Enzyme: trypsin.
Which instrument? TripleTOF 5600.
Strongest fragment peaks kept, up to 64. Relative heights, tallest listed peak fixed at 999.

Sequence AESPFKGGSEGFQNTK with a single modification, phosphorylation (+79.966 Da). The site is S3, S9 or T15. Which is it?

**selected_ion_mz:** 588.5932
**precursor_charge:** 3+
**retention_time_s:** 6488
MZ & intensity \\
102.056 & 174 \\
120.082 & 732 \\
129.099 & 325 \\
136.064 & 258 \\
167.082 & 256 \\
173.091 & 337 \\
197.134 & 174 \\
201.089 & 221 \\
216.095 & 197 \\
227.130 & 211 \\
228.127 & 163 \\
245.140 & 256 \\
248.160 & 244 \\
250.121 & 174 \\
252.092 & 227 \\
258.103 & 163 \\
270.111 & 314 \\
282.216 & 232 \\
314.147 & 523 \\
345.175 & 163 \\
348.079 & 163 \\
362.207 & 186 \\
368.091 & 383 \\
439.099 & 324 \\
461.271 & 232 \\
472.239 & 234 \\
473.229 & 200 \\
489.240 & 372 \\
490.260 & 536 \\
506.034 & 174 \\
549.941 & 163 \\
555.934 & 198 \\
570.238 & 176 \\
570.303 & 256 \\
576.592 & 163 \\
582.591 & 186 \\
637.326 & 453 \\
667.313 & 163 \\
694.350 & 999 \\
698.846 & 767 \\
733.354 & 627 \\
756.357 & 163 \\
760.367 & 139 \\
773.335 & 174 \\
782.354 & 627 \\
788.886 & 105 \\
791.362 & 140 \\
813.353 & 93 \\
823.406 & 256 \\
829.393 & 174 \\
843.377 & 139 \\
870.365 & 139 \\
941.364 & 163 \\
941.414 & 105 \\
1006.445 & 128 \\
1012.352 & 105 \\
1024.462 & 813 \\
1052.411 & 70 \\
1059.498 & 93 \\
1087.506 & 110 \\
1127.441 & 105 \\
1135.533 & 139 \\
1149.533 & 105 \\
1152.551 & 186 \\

The observation of b3 at 368.091, y13 2+ at 698.846 and y10 at 1024.462 is consistent with S3 and inconsistent with S9. y6 at 694.350, y13 2+ at 698.846 and y10 at 1024.462 will fit S3 but will not fit T15. The location is S3: AES[+79.9663]PFKGGSEGFQNTK.

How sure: 0.99
Assignments:
248.160	y2
362.207	y3
490.260	y4
637.326	y5
694.350	y6
823.406	y7
1024.462	y10
1152.551	y11
698.846	y13 2+
782.354	y14 2+
201.089	b2
368.091	b3
941.364	b9
1127.441	b11
345.175	y3-NH3
473.229	y4-NH3
1006.445	y10-H2O
1135.533	y11-NH3
733.354	y14-H3PO4 2+
773.335	y14-H2O 2+
270.111	b3-H3PO4
756.357	b8-H3PO4
1052.411	b10-H2O
173.091	a2
555.934	prec-H3PO4 3+
582.591	prec-H2O 3+
102.056	imm E
120.082	imm F